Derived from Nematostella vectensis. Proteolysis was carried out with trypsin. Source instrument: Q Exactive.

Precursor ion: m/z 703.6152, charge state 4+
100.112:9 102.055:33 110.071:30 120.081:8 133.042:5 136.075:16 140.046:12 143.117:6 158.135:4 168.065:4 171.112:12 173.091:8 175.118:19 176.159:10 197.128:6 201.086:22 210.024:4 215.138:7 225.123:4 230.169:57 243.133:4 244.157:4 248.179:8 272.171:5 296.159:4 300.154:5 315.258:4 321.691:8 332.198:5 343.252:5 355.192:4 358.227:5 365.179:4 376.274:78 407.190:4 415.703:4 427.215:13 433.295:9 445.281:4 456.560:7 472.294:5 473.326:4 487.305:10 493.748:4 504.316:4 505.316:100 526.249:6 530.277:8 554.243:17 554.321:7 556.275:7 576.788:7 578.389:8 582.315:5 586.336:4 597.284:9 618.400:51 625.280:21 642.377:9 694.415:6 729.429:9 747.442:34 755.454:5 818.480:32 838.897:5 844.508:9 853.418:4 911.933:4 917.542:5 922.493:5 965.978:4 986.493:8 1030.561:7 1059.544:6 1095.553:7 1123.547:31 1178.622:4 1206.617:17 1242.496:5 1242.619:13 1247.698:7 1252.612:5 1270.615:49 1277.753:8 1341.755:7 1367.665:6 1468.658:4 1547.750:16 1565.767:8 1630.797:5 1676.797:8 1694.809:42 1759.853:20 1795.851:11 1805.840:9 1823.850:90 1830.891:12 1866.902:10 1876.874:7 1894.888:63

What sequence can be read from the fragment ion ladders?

Precursor (4+) at m/z 703.6152: neutral mass 2810.432 Da.

The y-ion series, read from the C-terminus, with a start of 19.018 (water plus a proton):
y1 376.274: +357.256 = K(+229.16)
y2 505.316: +129.042 = E
y3 618.400: +113.084 = L/I
y4 747.442: +129.042 = E
y5 818.480: +71.038 = A
y6 917.542: +99.062 = V
MH+ minus the last y ion: 1893.90 = a gap of unknown composition

Series: b; read from: N-terminus; start: a proton (1.007):
b1 358.227: +357.220 = Q with the terminal +229.16
b3 582.315: +224.088 = possibly H + S
b? 986.493: +404.178 = a gap of unknown composition
b? 1123.547: +137.054 = H
b? 1270.615: +147.068 = F
b? 1367.665: +97.050 = P
b? 1565.767: +198.102 = possibly P + T
b? 1694.809: +129.042 = E
b? 1823.850: +129.041 = E
b? 1894.888: +71.038 = A

Together the steps give (+229.16)-Q{224.088}{404.178}HFP{198.102}EEAVAELEK(+229.16), with each open stretch written as its mass. L stands for leucine or isoleucine, which have the same mass.

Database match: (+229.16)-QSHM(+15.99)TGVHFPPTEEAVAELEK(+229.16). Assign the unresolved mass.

224.088 Da is SH, whose residues add up to 224.091.
404.178 Da is M(+15.99)TGV, whose residues add up to 404.173.
198.102 Da is PT, whose residues add up to 198.100.
Whole peptide: calculated 2810.431 Da, measured 2810.432.

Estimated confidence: 99%
Marked peaks:
505.316  y(2)
1823.850  b(14)
376.274  y(1)
1894.888  b(15)
230.169  whole tag
618.400  y(3)
1270.615  b(9)
1694.809  b(13)
747.442  y(4)
102.055  imm E
818.480  y(5)
1123.547  b(8)
110.071  imm H
201.086  internal EA
625.280  internal PPTEEA
1759.853  b(14)-CH4SO
554.243  internal PPTEE
1206.617  b(9)-CH4SO
1547.750  b(12)-H2O
1242.619  a(9)
1830.891  b(15)-CH4SO
171.112  internal AV
1795.851  a(14)
487.305  y(2)-H2O
1866.902  a(15)
729.429  y(4)-H2O
1805.840  b(14)-H2O
120.081  imm F
986.493  b(7)
1676.797  b(13)-H2O
1565.767  b(12)
173.091  internal EA-CO
1095.553  a(8)
554.321  a(3)
215.138  internal EL-CO
456.560  b(10)+++
1876.874  b(15)-H2O
1367.665  b(10)
143.117  internal AV-CO
1059.544  b(8)-CH4SO
582.315  b(3)
1252.612  b(9)-H2O
838.897  b(13)-H2O++
358.227  b(1)
917.542  y(6)
300.154  internal EAV
922.493  b(7)-CH4SO
244.157  y(2)-H2O++
225.123  internal EL-H2O
296.159  internal PPT
243.133  internal EL
365.179  b(4)++
493.748  b(7)++
415.703  b(5)++
407.190  b(5)-NH3++